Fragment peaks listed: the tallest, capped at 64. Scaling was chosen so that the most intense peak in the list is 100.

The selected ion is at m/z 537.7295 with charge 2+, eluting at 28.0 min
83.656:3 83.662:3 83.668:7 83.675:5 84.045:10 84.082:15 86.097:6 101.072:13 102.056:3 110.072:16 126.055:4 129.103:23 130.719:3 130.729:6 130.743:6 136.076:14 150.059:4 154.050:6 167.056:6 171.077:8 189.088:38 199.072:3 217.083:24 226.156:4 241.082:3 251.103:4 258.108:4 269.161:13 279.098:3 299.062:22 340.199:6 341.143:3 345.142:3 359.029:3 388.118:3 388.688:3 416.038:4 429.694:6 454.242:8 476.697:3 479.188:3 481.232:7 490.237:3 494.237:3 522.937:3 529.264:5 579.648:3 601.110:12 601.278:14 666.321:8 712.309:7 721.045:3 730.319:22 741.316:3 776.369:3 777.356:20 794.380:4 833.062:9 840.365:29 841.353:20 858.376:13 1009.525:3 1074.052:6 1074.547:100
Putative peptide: SEQEM[Oxidation]NAHL, 99%
Matched intensity: 43% | Species: Homo sapiens | Order taken from the database: S1-E2, H8-L9
Ion assignments: 269.161 -> y2 | 340.199 -> y3 | 454.242 -> y4 | 601.278 -> y5 | 730.319 -> y6 | 858.376 -> y7 | 429.694 -> y7^2 | 217.083 -> b2 | 345.142 -> b3 | 666.321 -> y6-64 | 712.309 -> y6-18 | 794.380 -> y7-64 | 840.365 -> y7-18 | 841.353 -> y7-17 | 199.072 -> b2-18 | 189.088 -> a2 | 84.045 -> imm. E-18 | 86.097 -> imm. L/I | 101.072 -> imm. Q | 102.056 -> imm. E | 110.072 -> imm. H

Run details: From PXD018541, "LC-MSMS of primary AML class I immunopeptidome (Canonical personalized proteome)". This sample is of Homo sapiens origin. Conditions of this sample: material: xenograft tumor from NSG mouse; clinical group: acute myeloid leukemia; extract: MHC class I peptides. Digestion: none; peptides measured without protease treatment. For these measurements the instrument was Q Exactive HF.